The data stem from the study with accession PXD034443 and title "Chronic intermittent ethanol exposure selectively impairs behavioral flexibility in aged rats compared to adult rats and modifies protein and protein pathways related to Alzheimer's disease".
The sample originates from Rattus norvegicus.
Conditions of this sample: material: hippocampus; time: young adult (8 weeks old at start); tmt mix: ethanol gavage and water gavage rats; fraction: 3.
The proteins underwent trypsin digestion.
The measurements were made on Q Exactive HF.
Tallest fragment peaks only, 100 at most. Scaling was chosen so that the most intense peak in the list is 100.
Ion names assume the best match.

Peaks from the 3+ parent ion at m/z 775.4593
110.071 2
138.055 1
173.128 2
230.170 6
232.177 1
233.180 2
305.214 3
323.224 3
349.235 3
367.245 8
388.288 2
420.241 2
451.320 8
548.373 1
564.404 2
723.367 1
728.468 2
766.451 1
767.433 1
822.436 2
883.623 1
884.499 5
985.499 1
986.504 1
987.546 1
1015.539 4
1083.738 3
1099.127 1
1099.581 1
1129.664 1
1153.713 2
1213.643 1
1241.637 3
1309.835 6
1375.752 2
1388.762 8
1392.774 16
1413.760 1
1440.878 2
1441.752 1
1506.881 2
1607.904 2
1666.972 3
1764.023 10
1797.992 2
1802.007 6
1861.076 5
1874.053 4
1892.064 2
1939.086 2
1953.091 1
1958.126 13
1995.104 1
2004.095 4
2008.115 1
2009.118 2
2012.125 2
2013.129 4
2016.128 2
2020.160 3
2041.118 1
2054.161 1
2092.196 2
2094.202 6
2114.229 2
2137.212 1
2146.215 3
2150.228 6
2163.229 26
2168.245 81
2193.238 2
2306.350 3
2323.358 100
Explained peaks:
mz,ion
305.21,intact tag
349.24,b_3-H2O
367.25,b_3
451.32,y_1
883.62,y_2
884.50,b_8
987.55,a_9
1015.54,b_9
1083.74,y_4
1213.64,a_11
1241.64,b_11
1309.84,y_6
1413.76,a_13
1440.88,y_7
1441.75,b_13
1666.97,y_9
1764.02,y_10
1861.08,y_11
1874.05,b_14
1958.13,y_12
2114.23,y_13
Best hit: LPRPPPPEMPESLK[+304.2071]K[+304.2071]
Assignment confidence: secure
Modifications: a TMTpro tag on K14 and a TMTpro tag on K15
Theoretical neutral mass: 2323.3583 Da
Mass error: -1.0 ppm
Matched intensity: 21%
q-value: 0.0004
Protein match: Solute carrier family 25 member 3 (Slc25a3, P16036)
Organism: Rattus norvegicus
Precursor neutral mass: 2323.356 Da